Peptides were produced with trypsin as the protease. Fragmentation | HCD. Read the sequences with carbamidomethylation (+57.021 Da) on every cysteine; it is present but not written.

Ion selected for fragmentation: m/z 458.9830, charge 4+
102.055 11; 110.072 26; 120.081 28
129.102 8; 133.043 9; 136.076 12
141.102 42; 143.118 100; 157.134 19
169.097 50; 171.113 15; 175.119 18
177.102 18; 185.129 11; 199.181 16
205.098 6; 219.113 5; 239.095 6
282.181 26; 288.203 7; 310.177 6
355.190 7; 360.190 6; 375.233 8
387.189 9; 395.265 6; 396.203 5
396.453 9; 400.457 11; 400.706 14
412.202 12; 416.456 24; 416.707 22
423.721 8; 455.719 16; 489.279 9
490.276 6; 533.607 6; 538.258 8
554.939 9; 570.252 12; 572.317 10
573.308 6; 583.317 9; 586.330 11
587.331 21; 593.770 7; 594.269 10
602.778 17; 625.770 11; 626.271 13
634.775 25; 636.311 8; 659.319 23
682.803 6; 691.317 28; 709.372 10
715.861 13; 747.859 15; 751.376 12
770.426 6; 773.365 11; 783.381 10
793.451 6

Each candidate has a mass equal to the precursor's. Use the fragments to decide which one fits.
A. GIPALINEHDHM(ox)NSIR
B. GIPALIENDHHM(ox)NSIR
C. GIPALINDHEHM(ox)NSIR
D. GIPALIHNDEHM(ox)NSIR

B (GIPALIENDHHM(ox)NSIR). Matched fragment ions of the b and y series: 13 for A, 15 for B, 13 for C and 13 for D.

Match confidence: firm
Explained peaks:
102.055  imm E
110.072  imm H
143.118  a2
171.113  b2
175.119  y1
282.181  internal-IPA
288.203  y2
355.190  y6-64(2+)
375.233  y3
387.189  y6(2+)
395.265  internal-IPAL
416.456  y14(4+)
416.707  y14(4+)+i
423.721  y7-64(2+)
455.719  y7(2+)
489.279  y4
538.258  y9-64(2+)
554.939  y14(3+)
570.252  y9(2+)
572.317  y5-64
602.778  y10-64(2+)
625.770  y10-18(2+)
626.271  y10-18(2+)+i
634.775  y10(2+)
636.311  y5
659.319  y11-64(2+)
682.803  y11-17(2+)
691.317  y11(2+)
709.372  y6-64
715.861  y12-64(2+)
747.859  y12(2+)
751.376  y13-64(2+)
773.365  y6
783.381  y13(2+)